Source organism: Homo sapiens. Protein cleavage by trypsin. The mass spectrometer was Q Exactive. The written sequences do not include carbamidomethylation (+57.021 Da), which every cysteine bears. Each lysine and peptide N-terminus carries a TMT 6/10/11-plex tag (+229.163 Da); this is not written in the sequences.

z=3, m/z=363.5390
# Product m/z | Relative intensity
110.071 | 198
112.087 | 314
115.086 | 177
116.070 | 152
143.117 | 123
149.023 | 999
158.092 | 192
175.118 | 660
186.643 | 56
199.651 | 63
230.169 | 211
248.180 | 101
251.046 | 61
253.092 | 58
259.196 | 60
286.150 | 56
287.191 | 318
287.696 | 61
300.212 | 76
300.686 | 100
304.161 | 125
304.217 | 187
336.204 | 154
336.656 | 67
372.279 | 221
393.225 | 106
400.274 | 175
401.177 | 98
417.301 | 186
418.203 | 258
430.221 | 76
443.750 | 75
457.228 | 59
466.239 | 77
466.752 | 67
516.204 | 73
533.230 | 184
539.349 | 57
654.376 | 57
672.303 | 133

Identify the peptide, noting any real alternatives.
* GIRDNER (near certain, 99%)

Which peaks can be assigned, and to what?
112.087 = Imm-R-NH3; 158.092 = y1-NH3; 175.118 = y1; 230.169 = intact tag; 259.196 = a1; 286.150 = y2-H2O; 287.191 = b1; 304.161 = y2; 336.204 = b4 2+; 336.656 = y5-NH3 2+; 372.279 = a2; 393.225 = b5 2+; 400.274 = b2; 401.177 = y3-NH3; 418.203 = y3; 516.204 = y4-NH3; 533.230 = y4; 539.349 = b3-NH3; 654.376 = b4-NH3; 672.303 = y5-NH3

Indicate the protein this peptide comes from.
Gelsolin (GSN, P06396), residues 246 to 252; number of other genes with the same peptide: 1.